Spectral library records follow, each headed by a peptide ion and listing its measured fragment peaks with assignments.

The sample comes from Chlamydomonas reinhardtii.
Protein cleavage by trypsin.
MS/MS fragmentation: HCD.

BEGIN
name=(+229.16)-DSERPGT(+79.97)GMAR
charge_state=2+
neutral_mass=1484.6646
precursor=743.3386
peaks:
694.349 <100> precursor-H3PO4++
685.837 <55>
673.339 <34>
522.255 <25> y10-H3PO4++
664.333 <25>
685.344 <22>
175.119 <22> y1+
645.375 <22>
616.299 <18>
598.316 <17>
671.325 <16> y7-H3PO4+
630.314 <15>
703.355 <14>
663.823 <14>
230.170 <12> whole tag
639.320 <12>
434.217 <12> y4+
345.196 <10> b1+
607.329 <9>
676.833 <9>
675.350 <8>
561.270 <7> b3+
497.740 <6>
112.087 <6> immonium R-NH3
954.478 <6> b7-H3PO4+
531.259 <5>
1185.590 <5>
717.374 <5> b4+
679.305 <5>
158.092 <5> y1-NH3+
1231.589 <5>
173.149 <5>
700.345 <5> b4-NH3+
1213.558 <5>
647.306 <4>
115.086 <4>
477.745 <4> b7-H3PO4++
1248.626 <3>
625.306 <3>
663.388 <3>
414.218 <3> b2-H2O+
642.323 <3>
229.129 <3> y2-NH3+
533.277 <3> a3+
627.305 <3>
513.251 <3>
299.062 <3>
689.337 <3>
273.211 <3>
157.108 <3> y1-H2O+
663.337 <3>
578.299 <2>
301.207 <2>
1189.549 <2>
571.255 <2>
671.839 <2>
887.405 <2>
952.508 <2>
594.288 <2>
245.124 <2>
299.191 <2>
398.259 <2>
937.456 <2>
402.253 <2>
END
ID confidence: 99%

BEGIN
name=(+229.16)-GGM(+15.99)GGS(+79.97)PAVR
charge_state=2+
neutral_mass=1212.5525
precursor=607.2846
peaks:
526.294 <100>
535.299 <35>
442.276 <31> y4+
610.313 <19>
558.293 <16> precursor-H3PO4++
175.118 <16> y1+
239.094 <9>
225.042 <8>
567.299 <8>
674.310 <7> b6-H3PO4+
895.459 <6>
894.455 <6>
778.401 <6>
512.783 <5>
517.289 <5>
575.283 <5> precursor-CH4SO++
230.169 <5> whole tag
340.189 <4>
299.061 <4>
628.324 <4>
625.339 <4> y7-H3PO4+
167.055 <4>
893.457 <4>
274.187 <3> y2+
257.160 <3> y2-NH3+
877.475 <3>
425.248 <3> y4-NH3+
549.288 <3>
541.291 <2> b5-CH4SO+
550.781 <2>
897.462 <2>
692.323 <2>
354.186 <2>
372.188 <2>
822.418 <2>
389.705 <2>
158.092 <2> y1-NH3+
842.401 <2> b8-H3PO4+
484.269 <2> b4-CH4SO+
707.365 <2>
386.186 <2>
913.467 <2>
287.191 <2> b1+
796.410 <1>
169.097 <1>
537.276 <1>
142.097 <1>
556.301 <1>
561.769 <1>
344.212 <1> b2+
750.409 <1>
112.087 <1> immonium R-NH3
221.084 <1>
521.788 <1>
511.293 <1> y5-H3PO4+
559.786 <1>
427.249 <1> b3-CH4SO+
849.474 <1>
149.045 <1>
680.347 <1>
440.260 <1>
157.108 <1> y1-H2O+
317.225 <1>
349.215 <1>
END
ID confidence: 99%

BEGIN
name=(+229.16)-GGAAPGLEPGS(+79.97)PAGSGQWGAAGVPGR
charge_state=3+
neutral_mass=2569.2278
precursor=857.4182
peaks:
329.192 <100> y3+
882.484 <93> b8+
486.285 <92> b4+
175.118 <67> y1+
230.169 <64> whole tag
415.248 <45> b3+
585.354 <45>
753.442 <43> b7+
640.359 <41> b6+
514.316 <39>
684.377 <36> y8+
272.170 <35>
248.179 <32>
1199.589 <32> y13+
870.454 <30> y9+
485.281 <27> y5+
725.447 <25> a7+
458.291 <25> a4+
656.390 <24>
155.081 <23> internal PG
238.117 <23>
854.492 <22> a8+
808.415 <22>
312.165 <22> y3-NH3+
556.318 <21> y6+
224.102 <20>
376.273 <19>
1055.536 <19> y11+
1367.680 <19> y15+
443.279 <18>
136.075 <17>
115.086 <15> internal AA-CO
169.096 <14> internal AP
110.071 <14>
1142.567 <13> y12+
1105.576 <13> b11-H3PO4+
112.086 <13> immonium R-NH3
322.079 <13> internal PGS(+79.97)
158.091 <12> y1-NH3+
226.118 <12> internal APG
167.081 <12>
727.429 <11>
301.206 <11>
328.699 <11>
185.091 <11>
627.357 <10> y7+
186.086 <9> internal GQ
141.101 <9> internal AP-CO
1270.622 <9> y14+
227.101 <9> internal EP
143.080 <9> internal AA
387.254 <9> a3+
273.212 <9>
295.138 <8>
157.108 <8> y1-H2O+
213.086 <8>
550.225 <8>
172.107 <7>
268.164 <5> internal PGL
474.303 <5>
806.165 <5>
1493.707 <5> y17-H3PO4+
212.102 <5>
116.070 <5>
END
ID confidence: 99%

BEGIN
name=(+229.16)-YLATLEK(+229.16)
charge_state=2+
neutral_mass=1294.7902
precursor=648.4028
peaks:
230.169 <100> whole tag
393.232 <33> b1+
433.295 <32>
376.274 <30> y1+
784.420 <26>
783.415 <26>
506.314 <21> b2+
175.118 <17>
1138.670 <16>
1140.680 <16>
790.485 <16> y5+
459.239 <14>
577.353 <14> b3+
678.401 <13> b4+
112.086 <13>
719.448 <13> y4+
110.071 <13>
903.569 <12> y6+
881.396 <12>
534.343 <12>
361.239 <11>
920.523 <10> b6+
608.863 <10>
365.237 <10> a1+
387.254 <7>
301.206 <7>
765.408 <7>
273.211 <6>
136.075 <6> immonium Y
173.149 <6>
505.318 <6> y2+
133.085 <6>
188.159 <6>
364.203 <6>
414.290 <5>
280.164 <5>
599.857 <5>
499.342 <5>
348.085 <5>
183.148 <5>
692.412 <5>
248.179 <5>
176.159 <5>
175.155 <5>
244.738 <5>
213.086 <4>
230.180 <4>
441.173 <4>
590.852 <4>
185.091 <4>
490.156 <4>
883.402 <4>
951.425 <4>
288.202 <4>
554.349 <4>
727.399 <4>
155.070 <4>
618.397 <4> y3+
201.097 <4>
335.190 <4>
1114.969 <4>
599.359 <4>
159.076 <3>
661.831 <3>
END
ID confidence: 99%

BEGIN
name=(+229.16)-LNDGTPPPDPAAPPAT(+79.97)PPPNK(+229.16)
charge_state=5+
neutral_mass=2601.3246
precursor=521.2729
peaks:
349.185 <100>
587.368 <93> y3+
407.190 <83> internal PPPD
230.169 <72> whole tag
684.422 <71> y4+
629.342 <69> b4+
572.322 <63> b3+
342.714 <58> y4++
310.138 <56> internal PPD
781.474 <54> y5+
730.391 <50> b5+
490.316 <46> y2+
391.219 <41>
565.328 <40> y9-H3PO4++
376.274 <35> y1+
702.395 <32> a5+
343.252 <31> b1+
299.060 <28>
457.296 <28> b2+
301.057 <27>
446.237 <26>
195.112 <26> internal PP
646.317 <24>
294.188 <24> y3++
575.280 <23> internal PPPDPA
169.096 <22> internal PA
252.133 <21>
405.219 <21>
181.096 <20>
809.434 <19> b6-H2O+
141.101 <19> internal PA-CO
549.266 <19> internal PPDPAA
278.149 <18>
712.378 <18> b5-H2O+
315.258 <18> a1+
307.140 <17>
559.785 <17>
391.243 <16> y5++
342.695 <16>
473.326 <16>
112.086 <14>
167.055 <14>
480.310 <14>
686.364 <13>
447.163 <13> internal PPAT(+79.97)
153.102 <11>
266.149 <8> internal APP
432.758 <8> y6-H3PO4++
618.320 <8>
483.754 <7>
478.226 <7> internal PPDPA
1136.574 <7> b9+
401.643 <7>
175.118 <7>
317.197 <7>
418.240 <7>
556.326 <6>
167.117 <6> internal PP-CO
350.110 <6> internal PAT(+79.97)
951.567 <6>
584.276 <6>
437.636 <6>
213.086 <6> internal PD
382.217 <6>
END
ID confidence: 98%